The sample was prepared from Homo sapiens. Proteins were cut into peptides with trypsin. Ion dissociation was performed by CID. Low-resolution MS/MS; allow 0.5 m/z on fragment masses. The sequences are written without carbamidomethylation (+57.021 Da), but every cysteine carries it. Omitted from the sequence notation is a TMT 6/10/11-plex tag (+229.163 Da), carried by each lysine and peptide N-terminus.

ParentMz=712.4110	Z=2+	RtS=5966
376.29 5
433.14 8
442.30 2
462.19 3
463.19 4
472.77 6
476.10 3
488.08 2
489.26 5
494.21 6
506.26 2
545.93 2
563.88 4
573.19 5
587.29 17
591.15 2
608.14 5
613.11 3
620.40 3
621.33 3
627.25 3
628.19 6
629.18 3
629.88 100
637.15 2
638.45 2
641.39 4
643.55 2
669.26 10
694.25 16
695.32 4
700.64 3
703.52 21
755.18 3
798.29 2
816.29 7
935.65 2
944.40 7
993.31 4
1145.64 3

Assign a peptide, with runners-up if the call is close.
VINIFQSNLF [confident]

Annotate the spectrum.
{"608.14": "y5", "755.18": "y6", "442.30": "b2", "669.26": "b4", "816.29": "b5", "944.40": "b6", "1145.64": "b8", "591.15": "y5-NH3", "798.29": "b5-H2O", "641.39": "a4", "703.52": "p-H2O(2+)"}